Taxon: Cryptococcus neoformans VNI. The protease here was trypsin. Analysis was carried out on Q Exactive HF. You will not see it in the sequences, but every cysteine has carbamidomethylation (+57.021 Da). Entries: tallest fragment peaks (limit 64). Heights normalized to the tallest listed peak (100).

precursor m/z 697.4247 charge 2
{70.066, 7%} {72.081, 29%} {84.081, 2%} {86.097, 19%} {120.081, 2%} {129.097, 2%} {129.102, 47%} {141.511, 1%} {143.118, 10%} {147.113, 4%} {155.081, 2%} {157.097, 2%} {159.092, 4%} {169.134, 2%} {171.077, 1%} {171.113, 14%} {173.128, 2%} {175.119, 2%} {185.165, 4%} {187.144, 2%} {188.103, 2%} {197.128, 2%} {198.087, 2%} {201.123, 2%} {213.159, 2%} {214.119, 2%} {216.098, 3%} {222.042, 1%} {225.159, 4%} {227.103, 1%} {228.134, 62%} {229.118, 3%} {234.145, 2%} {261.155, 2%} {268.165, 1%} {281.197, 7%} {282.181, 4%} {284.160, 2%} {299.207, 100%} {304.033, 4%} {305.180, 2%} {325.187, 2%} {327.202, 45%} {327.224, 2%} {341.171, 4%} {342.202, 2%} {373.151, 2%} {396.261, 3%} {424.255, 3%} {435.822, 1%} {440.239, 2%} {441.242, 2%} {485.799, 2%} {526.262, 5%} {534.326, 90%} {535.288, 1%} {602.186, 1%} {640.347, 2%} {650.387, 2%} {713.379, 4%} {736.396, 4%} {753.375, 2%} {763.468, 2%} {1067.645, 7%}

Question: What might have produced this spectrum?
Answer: GLGVPPGLSVVLASK
Match confidence: 99%

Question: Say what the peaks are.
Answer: 147.113 = y1 +K, 234.145 = y2 +S, 305.180 = y3 +A, 485.799 = y10++, 1067.645 = y11 +P, 534.326 = y11++, 171.113 = b2 +GL, 228.134 = b3 +G, 327.202 = b4 +V, 424.255 = b5 +P, 129.102 = y1-H2O, 143.118 = a2, 299.207 = a4, 396.261 = a5, 155.081 = int PG, 157.097 = int GV, 169.134 = int VP-CO, 173.128 = int LS-CO, 185.165 = int VL-CO, 197.128 = int VP, 201.123 = int LS, 213.159 = int VL, 268.165 = int PGL, 70.066 = Imm-P, 72.081 = Imm-V, 84.081 = Imm-K-NH3, 86.097 = Imm-L/I

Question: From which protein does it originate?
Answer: alanine--glyoxylate transaminase (CNAG_07808, J9VIR0), residues 201 to 215.

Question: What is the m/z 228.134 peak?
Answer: The peak at m/z 228.134 comes from b3, that is, the first 3 residues (GLG), charge 1+.